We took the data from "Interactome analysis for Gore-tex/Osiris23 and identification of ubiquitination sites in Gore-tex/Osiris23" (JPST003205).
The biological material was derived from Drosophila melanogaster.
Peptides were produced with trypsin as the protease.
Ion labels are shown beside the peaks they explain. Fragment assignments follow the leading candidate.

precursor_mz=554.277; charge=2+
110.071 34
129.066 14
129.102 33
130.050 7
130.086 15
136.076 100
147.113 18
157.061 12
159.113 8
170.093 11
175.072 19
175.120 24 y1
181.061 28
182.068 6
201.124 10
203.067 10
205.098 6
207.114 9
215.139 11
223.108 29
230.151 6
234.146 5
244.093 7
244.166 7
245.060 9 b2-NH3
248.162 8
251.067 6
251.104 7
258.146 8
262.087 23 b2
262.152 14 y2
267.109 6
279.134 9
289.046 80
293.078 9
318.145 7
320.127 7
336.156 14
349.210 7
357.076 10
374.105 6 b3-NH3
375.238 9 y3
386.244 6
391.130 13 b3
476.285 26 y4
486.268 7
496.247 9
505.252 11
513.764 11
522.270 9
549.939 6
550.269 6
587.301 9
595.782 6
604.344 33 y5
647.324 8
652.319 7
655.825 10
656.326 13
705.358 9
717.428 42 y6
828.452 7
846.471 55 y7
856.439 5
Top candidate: NM(+15.99)ELQTLSR
Posterior probability: 99%
Modified residues: oxidation on M2 | Formula: C44H78N14O17S | Calculated mass: 1106.5390 Da | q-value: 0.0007 | Protein match: Formin-like protein (Frl, Q9VUC6) | Taxon: Drosophila melanogaster | Observed mass: 1106.539 Da | Order not fixed by the main ion series: N1-M2